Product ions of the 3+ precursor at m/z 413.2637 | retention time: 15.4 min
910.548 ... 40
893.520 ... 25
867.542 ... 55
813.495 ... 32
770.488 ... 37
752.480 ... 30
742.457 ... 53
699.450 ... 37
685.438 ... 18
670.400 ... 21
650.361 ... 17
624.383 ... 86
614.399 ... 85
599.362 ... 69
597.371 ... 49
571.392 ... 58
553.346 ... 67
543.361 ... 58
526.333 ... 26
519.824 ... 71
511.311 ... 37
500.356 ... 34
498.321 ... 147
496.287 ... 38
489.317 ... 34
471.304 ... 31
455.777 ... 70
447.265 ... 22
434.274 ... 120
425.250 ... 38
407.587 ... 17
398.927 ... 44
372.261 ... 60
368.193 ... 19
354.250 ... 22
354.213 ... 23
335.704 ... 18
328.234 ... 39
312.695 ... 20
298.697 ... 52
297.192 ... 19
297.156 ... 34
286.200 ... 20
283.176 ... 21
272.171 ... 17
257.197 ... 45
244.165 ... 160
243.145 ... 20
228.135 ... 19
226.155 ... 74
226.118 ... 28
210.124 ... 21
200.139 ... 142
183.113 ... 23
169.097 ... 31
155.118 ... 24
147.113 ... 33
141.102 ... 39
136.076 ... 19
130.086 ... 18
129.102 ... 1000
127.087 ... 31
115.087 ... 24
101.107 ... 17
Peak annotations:
y1 147.113
y2 244.165
y3 372.261
y4 543.361
y5 614.399
y6 685.438
y7 742.457
y8 813.495
y9 910.548
y9 2+ 455.777
y10 2+ 519.824
b2 200.139
b3 328.234
b6 553.346
b7 624.383
b7 2+ 312.695
y1-H2O 129.102
y1-NH3 130.086
y2-H2O 226.155
y3-H2O 354.250
y4-NH3 526.333
y5-NH3 597.371
y9-NH3 893.520
y9-NH3 2+ 447.265
y10-NH3 2+ 511.311
b2-NH3 183.113
b9-NH3 2+ 425.250
prec-NH3 3+ 407.587
int(PAG) 226.118
int(PAGA) 297.156
int(KPA) 297.192
int(KPAG) 354.213
int(PAGAA) 368.193
immonium K 101.107
Peptide matches:
  AKKPAGAAK[Carbamyl]KPK: 90%
  [Carbamyl]-AKKPAGAAKKPK: 5%
The peaks do not settle the modification site.
Formula: C55H100N18O14
Error: +2.1 ppm
Intensity explained: 68%
Protein: Histone H1.4 (H1-4, P10412)
Species: Homo sapiens
Precursor neutral mass: 1236.769 Da
Stretches of unproven order: A1-K2

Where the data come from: Organism: Homo sapiens. Proteolysis: trypsin. The spectra were recorded with HCD fragmentation.